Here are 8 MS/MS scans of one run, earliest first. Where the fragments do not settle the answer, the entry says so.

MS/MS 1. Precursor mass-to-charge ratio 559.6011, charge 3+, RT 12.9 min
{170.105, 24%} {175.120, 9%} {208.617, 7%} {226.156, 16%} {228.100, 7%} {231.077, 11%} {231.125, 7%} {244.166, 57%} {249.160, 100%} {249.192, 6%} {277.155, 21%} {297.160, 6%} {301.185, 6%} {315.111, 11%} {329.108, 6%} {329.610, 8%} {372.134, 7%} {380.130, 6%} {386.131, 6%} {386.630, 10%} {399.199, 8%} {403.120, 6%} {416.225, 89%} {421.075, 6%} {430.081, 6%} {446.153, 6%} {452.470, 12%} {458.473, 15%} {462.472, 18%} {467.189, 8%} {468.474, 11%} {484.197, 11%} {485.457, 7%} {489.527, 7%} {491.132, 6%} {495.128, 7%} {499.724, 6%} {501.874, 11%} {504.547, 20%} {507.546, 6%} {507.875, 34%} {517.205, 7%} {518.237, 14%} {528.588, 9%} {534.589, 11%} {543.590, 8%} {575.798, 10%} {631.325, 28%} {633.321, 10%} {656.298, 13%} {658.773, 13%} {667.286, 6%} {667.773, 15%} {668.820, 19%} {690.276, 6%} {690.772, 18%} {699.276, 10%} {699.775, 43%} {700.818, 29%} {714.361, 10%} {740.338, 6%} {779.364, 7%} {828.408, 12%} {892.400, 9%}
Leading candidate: YIADKH[+57.0215]NM[+15.9949]LGGC[+57.0215]PK, very low, 15%; or YIAD[+57.0215]KHNM[+15.9949]LGGC[+57.0215]PK, very low, 15%; or YIADK[+57.0215]HNM[+15.9949]LGGC[+57.0215]PK, very low, 10%; or something unlisted, low, 60%
Too few site-determining ions to place the modification firmly.
Peak annotations for the leading candidate: 226.156 y2-H2O; 244.166 y2; 249.160 a2; 277.155 b2; 315.111 int GC[+57.0215]P; 372.134 int GGC[+57.0215]P; 518.237 y5; 631.325 y6; 656.298 y11-H2O++; 668.820 y12-CH4SO++; 700.818 y12++; 714.361 y7-CH4SO; 828.408 y8-CH4SO; 892.400 y8

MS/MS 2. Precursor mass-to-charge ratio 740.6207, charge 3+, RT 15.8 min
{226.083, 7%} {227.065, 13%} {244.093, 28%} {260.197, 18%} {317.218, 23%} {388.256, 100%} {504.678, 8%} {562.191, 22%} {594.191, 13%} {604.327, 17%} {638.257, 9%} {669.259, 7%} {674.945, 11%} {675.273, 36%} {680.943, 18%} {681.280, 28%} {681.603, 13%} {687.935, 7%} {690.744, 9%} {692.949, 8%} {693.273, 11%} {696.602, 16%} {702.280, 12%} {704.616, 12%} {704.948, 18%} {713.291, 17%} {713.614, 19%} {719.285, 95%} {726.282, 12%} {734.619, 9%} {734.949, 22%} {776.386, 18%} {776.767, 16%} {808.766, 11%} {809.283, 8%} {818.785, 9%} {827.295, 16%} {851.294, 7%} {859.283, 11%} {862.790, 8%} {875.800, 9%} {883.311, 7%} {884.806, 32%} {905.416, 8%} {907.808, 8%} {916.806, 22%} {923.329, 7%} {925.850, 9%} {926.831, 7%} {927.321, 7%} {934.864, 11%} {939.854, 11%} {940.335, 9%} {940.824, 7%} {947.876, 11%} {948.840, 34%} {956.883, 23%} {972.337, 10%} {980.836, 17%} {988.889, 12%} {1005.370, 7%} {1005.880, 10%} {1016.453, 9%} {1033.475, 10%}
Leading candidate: DQGGYTM[+15.9949]HQDQEGDTDAGLK, carrying a calcium ion in place of two protons (+37.947 Da) at an undetermined site, high, 90%
Peak annotations: 226.083 b2-H2O; 227.065 b2-NH3; 244.093 b2; 260.197 y2; 317.218 y3; 388.256 y4; 594.191 b10++; 604.327 y6; 702.280 y19+++; 719.285 prec-CH4SO+++; 726.282 y13++; 734.619 prec-H2O+++; 734.949 prec-NH3+++; 776.386 y8; 808.766 b14++; 859.283 b15++; 905.416 y9; 907.808 b16-H2O++; 916.806 b16++; 956.883 y18-CH4SO++; 972.337 b18-NH3++; 980.836 b18++; 988.889 y18++; 1016.453 y10-NH3; 1033.475 y10

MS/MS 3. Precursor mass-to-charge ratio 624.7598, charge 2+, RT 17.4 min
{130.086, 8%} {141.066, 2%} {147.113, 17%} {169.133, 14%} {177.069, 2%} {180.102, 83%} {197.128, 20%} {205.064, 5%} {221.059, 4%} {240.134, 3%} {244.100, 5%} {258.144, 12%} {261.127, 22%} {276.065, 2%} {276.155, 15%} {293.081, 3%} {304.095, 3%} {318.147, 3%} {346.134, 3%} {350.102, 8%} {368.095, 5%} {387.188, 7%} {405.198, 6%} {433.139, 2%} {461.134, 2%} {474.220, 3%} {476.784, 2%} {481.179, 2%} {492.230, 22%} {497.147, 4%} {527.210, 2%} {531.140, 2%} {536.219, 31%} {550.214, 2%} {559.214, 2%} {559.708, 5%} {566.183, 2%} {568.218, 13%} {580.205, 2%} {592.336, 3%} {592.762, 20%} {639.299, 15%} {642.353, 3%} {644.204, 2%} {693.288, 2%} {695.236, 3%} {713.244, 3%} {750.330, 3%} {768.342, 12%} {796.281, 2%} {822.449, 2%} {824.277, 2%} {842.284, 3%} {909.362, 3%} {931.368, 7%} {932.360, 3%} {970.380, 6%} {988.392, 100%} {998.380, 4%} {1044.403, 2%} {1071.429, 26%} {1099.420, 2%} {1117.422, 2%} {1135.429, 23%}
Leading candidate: IM[+15.9949]GM[+31.9898]EFSEEK, high, 90%
Modified residues: oxidation on M2 and dioxidation on M4; Chemical formula: C51H81N11O21S2; Bond coverage: 9 of 9
Peak annotations: 130.086 y1-NH3; 147.113 y1; 177.069 int M[+15.9949]G-CO; 197.128 b2-CH4SO; 205.064 int M[+15.9949]G; 221.059 int GM[+31.9898]; 258.144 y2-H2O; 261.127 b2; 276.155 y2; 293.081 int M[+31.9898]E; 318.147 b3; 350.102 int GM[+31.9898]E; 368.095 int M[+15.9949]GM[+31.9898]; 387.188 y3-H2O; 405.198 y3; 474.220 y4-H2O; 481.179 b4; 492.230 y4; 536.219 y9-CH4SO++; 559.214 y9-H2O++; 559.708 y9-NH3++; 568.218 y9++; 592.762 prec-CH4SO++; 639.299 y5; 693.288 b6-CH4SO; 750.330 y6-H2O; 768.342 y6; 909.362 b8-CH4SO; 931.368 y7; 970.380 y8-H2O; 988.392 y8; 1071.429 y9-CH4SO; 1117.422 y9-H2O; 1135.429 y9

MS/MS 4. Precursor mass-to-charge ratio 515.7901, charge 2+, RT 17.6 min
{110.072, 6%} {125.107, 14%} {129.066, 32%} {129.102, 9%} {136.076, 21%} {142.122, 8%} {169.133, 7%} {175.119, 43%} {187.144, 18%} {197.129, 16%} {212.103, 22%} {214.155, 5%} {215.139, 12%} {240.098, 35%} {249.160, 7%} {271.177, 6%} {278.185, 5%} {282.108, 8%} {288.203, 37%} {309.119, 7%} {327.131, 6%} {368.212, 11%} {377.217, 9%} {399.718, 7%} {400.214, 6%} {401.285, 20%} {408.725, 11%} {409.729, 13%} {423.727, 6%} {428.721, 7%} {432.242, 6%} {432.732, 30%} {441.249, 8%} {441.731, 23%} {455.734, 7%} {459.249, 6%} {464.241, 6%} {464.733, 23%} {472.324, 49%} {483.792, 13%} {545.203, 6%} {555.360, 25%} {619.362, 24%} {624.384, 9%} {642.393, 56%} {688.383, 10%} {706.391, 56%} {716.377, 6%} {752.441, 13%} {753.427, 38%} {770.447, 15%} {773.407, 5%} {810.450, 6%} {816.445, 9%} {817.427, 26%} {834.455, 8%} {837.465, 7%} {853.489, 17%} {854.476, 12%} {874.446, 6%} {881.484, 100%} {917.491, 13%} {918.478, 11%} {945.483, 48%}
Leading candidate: LT[-18.0106]QSM[+15.9949]AIIR, high, 90%
Modified residues: dehydration on T2 and oxidation on M5; Chemical formula: C44H79N13O13S; Bond coverage: 8 of 8
Peak annotations: 169.133 a2; 175.119 y1; 197.129 b2; 271.177 y2-NH3; 288.203 y2; 401.285 y3; 408.725 y7-H2O++; 459.249 y8++; 472.324 y4; 483.792 prec-CH4SO++; 555.360 y5-CH4SO; 619.362 y5; 642.393 y6-CH4SO; 688.383 y6-H2O; 706.391 y6; 770.447 y7-CH4SO; 816.445 y7-H2O; 817.427 y7-NH3; 834.455 y7; 853.489 y8-CH4SO; 917.491 y8

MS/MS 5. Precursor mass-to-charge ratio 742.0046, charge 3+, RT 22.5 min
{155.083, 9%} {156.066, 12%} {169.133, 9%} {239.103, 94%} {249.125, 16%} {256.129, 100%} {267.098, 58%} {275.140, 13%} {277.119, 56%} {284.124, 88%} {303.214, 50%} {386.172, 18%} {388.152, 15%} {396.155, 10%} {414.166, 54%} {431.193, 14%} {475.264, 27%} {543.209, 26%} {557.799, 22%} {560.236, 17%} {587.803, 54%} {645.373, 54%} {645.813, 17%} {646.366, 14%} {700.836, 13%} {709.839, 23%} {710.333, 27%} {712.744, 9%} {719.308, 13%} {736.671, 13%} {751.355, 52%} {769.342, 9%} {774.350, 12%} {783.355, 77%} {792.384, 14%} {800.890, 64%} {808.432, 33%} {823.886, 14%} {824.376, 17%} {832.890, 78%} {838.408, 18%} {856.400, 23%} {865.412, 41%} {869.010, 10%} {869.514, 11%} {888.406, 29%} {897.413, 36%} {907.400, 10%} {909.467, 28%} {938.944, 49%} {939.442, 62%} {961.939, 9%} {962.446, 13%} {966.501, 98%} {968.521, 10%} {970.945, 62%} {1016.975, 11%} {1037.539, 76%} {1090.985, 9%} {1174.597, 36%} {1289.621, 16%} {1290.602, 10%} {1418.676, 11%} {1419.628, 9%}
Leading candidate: [+26.0157]-QEFEVM[+15.9949]EDHAGTYGLGDRK, moderate, 75%; or something unlisted, very low, 25%
Peak annotations: 155.083 b1; 249.125 int EF-CO; 256.129 a2; 267.098 b2-NH3; 277.119 int EF; 284.124 b2; 303.214 y2; 414.166 b3-NH3; 431.193 b3; 475.264 y4; 543.209 b4-NH3; 560.236 b4; 587.803 y11++; 645.373 y6; 700.836 y13-H2O++; 709.839 y13++; 751.355 y14-CH4SO++; 774.350 y14-H2O++; 783.355 y14++; 800.890 y15-CH4SO++; 808.432 y7; 823.886 y15-H2O++; 824.376 y15-NH3++; 832.890 y15++; 865.412 y16-CH4SO++; 888.406 y16-H2O++; 897.413 y16++; 938.944 y17-CH4SO++; 939.442 y17-CH4SO++ 13C; 961.939 y17-H2O++; 962.446 y17-H2O++ 13C; 966.501 y9; 970.945 y17++; 1037.539 y10; 1174.597 y11; 1289.621 y12; 1418.676 y13

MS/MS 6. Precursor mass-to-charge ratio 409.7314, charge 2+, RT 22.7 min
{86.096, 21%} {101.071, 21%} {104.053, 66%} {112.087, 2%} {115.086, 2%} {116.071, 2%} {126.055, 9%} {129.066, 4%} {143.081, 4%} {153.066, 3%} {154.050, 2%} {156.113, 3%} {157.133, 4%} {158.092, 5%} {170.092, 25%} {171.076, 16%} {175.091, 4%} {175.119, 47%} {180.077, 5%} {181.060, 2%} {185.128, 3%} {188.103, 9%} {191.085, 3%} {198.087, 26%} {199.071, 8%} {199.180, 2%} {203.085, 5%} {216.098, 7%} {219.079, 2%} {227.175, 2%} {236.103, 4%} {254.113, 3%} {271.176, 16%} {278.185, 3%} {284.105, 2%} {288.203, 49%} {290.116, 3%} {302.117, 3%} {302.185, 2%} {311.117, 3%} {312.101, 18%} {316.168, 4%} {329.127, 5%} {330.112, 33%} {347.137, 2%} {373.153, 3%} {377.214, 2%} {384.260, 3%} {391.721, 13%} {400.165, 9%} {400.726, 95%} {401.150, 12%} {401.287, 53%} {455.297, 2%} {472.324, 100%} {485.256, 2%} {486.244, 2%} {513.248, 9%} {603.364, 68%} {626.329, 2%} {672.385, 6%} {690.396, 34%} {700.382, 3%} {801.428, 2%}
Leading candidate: QSMAIIR, very high, 99%
Modified residues: none; Chemical formula: C34H63N11O10S; Bond coverage: 6 of 6
Peak annotations: 86.096 immonium L/I; 101.071 a1; 104.053 immonium M; 112.087 immonium R-NH3; 157.133 int AI-CO; 158.092 y1-NH3; 175.091 int MA-CO; 175.119 y1; 185.128 int AI; 188.103 a2; 191.085 int SM-CO; 198.087 b2-H2O; 199.071 b2-NH3; 199.180 int II-CO; 203.085 int MA; 216.098 b2; 219.079 int SM; 227.175 int II; 271.176 y2-NH3; 288.203 y2; 290.116 int SMA; 302.185 y5++; 316.168 int MAI; 329.127 b3-H2O; 330.112 b3-NH3; 347.137 b3; 384.260 y3-NH3; 400.165 b4-H2O; 400.726 prec-H2O++; 401.150 b4-NH3; 401.287 y3; 455.297 y4-NH3; 472.324 y4; 513.248 b5-H2O; 603.364 y5; 626.329 b6-H2O; 672.385 y6-H2O; 690.396 y6

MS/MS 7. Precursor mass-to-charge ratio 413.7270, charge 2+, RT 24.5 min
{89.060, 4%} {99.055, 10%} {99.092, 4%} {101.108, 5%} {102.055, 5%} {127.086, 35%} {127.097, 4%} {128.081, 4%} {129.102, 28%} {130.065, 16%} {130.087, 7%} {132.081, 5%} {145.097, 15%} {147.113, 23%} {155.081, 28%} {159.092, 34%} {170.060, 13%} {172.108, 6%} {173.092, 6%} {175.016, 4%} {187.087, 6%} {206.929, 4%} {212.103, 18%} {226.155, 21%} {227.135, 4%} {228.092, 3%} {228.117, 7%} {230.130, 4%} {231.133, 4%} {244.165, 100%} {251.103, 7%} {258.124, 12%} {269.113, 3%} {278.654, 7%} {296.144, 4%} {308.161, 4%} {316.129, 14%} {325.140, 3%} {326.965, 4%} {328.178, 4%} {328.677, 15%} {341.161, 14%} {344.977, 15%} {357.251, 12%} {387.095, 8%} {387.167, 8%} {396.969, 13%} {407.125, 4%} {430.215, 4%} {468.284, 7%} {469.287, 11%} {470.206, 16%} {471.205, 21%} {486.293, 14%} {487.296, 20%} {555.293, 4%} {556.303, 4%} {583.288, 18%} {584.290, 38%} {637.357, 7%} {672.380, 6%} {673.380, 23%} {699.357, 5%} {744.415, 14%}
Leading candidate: T[-18.0106]AWELPK, moderate, 80%; or something unlisted, very low, 20%
Peak annotations: 101.108 immonium K; 102.055 immonium E; 127.086 a2; 129.102 y1-H2O; 130.087 y1-NH3; 147.113 y1; 155.081 b2; 159.092 immonium W; 226.155 y2-H2O; 230.130 int AW-CO; 244.165 y2; 258.124 int AW; 316.129 int WE; 328.178 y5-NH3++; 341.161 b3; 357.251 y3; 387.167 int AWE; 468.284 y4-H2O; 470.206 b4; 486.293 y4; 555.293 a5; 583.288 b5; 672.380 y5

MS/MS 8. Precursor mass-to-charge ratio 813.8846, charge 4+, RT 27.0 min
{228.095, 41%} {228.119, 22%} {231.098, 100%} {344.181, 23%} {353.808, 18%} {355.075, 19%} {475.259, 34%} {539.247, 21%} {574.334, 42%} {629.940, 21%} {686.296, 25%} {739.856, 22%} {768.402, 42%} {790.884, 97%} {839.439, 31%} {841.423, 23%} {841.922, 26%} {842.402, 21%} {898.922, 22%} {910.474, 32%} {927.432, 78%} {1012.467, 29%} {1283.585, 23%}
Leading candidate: TEIPEGTTAEEAGIGDTPSLEDEAAGHVTQAR, high, 90%
Modified residues: none; Chemical formula: C134H214N38O56; Bond coverage: 14 of 31
Peak annotations: 231.098 b2; 344.181 b3; 475.259 y4; 574.334 y5; 768.402 y7; 790.884 y15++; 839.439 y8; 841.423 y16++; 841.922 y16++ 13C; 842.402 y25+++; 898.922 y17++; 910.474 y9; 927.432 y18++; 1012.467 y20++; 1283.585 y12

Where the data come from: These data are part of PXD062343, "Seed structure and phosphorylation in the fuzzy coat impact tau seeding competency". The sample analysed here came from Homo sapiens. The study asks how tau filament core structure and phosphorylation of the disordered fuzzy coat affect tau seeding in primary neurons and mice. For the proteomics part, tau was phosphorylated in vitro with single kinases (CK1 delta, GSK3 beta, SAPK4) or a combination of all three. Excised gel bands were analysed by LC-MS/MS to map phosphorylation sites against untreated tau, with one run per treatment. In vitro kinase reaction (2.5 h, 30 °C); SDS-PAGE band excised, reduced, alkylated, in-gel trypsin digest; nano C18 LC (30 min gradient) on Orbitrap Exploris 480, DDA with HCD; phosphosite search with Proteome Discoverer. The sample: treatment: SAPK4 (MAPK13) kinase. The enzyme used for digestion was trypsin. Setup: Orbitrap Exploris 480, HCD.